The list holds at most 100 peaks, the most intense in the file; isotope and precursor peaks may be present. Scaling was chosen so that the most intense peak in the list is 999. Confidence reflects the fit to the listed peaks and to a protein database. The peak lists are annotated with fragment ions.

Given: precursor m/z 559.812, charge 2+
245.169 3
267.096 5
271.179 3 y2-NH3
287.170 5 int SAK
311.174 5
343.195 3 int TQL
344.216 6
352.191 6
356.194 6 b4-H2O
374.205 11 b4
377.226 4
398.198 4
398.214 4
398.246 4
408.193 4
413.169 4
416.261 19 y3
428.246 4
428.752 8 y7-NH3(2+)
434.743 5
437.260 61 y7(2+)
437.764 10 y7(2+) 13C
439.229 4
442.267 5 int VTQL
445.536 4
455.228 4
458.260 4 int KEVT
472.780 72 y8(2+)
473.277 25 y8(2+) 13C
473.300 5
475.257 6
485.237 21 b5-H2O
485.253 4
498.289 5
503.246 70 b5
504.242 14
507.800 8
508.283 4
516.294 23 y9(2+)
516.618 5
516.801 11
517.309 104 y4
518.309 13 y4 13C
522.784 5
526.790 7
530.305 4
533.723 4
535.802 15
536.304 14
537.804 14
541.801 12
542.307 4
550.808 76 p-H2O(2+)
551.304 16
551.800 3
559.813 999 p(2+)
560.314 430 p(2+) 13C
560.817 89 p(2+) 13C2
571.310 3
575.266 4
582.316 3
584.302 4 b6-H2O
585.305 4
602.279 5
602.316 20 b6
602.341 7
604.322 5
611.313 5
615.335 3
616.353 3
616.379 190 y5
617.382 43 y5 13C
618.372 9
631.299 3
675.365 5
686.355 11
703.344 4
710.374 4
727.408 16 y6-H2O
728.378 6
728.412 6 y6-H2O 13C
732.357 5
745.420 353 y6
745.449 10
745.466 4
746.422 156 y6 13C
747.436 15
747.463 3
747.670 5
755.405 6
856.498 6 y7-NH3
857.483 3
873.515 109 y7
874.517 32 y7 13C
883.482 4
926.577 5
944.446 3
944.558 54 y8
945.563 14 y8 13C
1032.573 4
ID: SSAKEVTQLR (99%)
Backbone bonds with an ion: 7 of 9; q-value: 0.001; From protein: Keratin, type I cytoskeletal 9 (KRT9, P35527); Peptide ends: one end was not made by the enzyme; Order not shown by the fragments: Q8-R10

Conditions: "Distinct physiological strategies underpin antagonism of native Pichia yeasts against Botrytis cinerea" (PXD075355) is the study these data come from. Species listed for the study: Pichia kudriavzevii and Pichia kluyveri. Sample conditions: material: cells from culture; treatment: mono-culture. Digestion: trypsin. Which instrument? timsTOF Pro.